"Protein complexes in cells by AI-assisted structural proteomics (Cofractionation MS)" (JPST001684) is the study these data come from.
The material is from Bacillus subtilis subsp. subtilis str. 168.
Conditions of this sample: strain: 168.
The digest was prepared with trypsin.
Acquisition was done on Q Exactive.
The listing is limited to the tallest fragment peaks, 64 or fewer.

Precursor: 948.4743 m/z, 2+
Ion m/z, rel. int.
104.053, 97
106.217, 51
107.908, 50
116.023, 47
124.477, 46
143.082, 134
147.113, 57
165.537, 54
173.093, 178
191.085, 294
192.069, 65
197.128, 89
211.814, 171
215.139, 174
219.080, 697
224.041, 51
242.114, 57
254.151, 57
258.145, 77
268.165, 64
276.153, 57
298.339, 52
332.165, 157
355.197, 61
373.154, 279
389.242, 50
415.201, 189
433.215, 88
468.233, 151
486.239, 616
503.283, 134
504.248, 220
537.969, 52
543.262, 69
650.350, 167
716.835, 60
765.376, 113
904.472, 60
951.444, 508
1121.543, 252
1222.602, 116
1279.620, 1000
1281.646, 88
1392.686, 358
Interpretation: SMITALGTGIGEDFNLEK
Estimated confidence: 99%
Alternatives: none found
Formula: C82H134N20O29S
Theoretical neutral mass: 1894.9346 Da
Precursor error: -0.3 ppm
Explained intensity: 77%
Bonds covered: 14 of 17
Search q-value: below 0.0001
Observed mass: 1894.934 Da
Order taken from the database: S1-M2, G9-I10, G11-E12
Matched peaks: 147.11 (y1), 276.15 (y2), 389.24 (y3), 503.28 (y4), 650.35 (y5), 765.38 (y6), 951.44 (y8), 1121.54 (y10), 1222.60 (y11), 1279.62 (y12), 1392.69 (y13), 219.08 (b2), 332.17 (b3), 433.22 (b4), 504.25 (b5), 258.15 (y2-H2O), 415.20 (b4-H2O), 486.24 (b5-H2O), 191.09 (a2), 173.09 (int. TA), 197.13 (int. IT-H2O), 215.14 (int. IT), 104.05 (immonium M)